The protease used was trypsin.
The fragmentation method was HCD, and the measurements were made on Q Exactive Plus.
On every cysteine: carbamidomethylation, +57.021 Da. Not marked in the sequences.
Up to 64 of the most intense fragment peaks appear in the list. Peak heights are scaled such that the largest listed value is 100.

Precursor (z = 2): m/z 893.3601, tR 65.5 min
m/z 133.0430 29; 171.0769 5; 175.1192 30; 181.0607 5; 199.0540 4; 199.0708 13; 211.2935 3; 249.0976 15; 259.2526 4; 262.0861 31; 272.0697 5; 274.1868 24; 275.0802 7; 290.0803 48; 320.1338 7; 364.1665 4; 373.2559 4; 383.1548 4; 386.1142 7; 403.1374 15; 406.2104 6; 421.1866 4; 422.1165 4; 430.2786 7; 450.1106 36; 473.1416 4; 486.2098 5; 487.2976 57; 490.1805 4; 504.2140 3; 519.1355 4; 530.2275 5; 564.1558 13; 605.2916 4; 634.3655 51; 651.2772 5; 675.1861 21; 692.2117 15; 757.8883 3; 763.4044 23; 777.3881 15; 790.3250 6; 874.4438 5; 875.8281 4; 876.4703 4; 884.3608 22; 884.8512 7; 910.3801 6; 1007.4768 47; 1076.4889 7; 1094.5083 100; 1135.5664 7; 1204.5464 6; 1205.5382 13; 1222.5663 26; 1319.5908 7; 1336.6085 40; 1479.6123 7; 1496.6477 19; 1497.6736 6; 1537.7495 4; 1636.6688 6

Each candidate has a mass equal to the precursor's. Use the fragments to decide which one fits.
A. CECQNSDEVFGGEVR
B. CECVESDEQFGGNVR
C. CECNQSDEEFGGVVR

C fits best. The counts of b and y ions that match are 10 for A, 7 for B and 16 for C.

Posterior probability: 0.99
Assigned peaks: [(133.04, "a1"), (175.12, "y1"), (262.09, "a2"), (272.07, "b2-H2O"), (274.19, "y2"), (275.08, "int. CN"), (290.08, "b2"), (373.26, "y3"), (403.14, "int. CNQ"), (422.12, "a3"), (430.28, "y4"), (450.11, "b3"), (487.30, "y5"), (564.16, "b4"), (634.37, "y6"), (675.19, "b5-NH3"), (692.21, "b5"), (763.40, "y7"), (874.44, "y8-H2O"), (884.36, "prec-H2O^2"), (884.85, "prec-NH3^2"), (1007.48, "y9"), (1076.49, "y10-H2O"), (1094.51, "y10"), (1204.55, "y11-H2O"), (1205.54, "y11-NH3"), (1222.57, "y11"), (1319.59, "y12-NH3"), (1336.61, "y12"), (1479.61, "y13-NH3"), (1496.65, "y13")]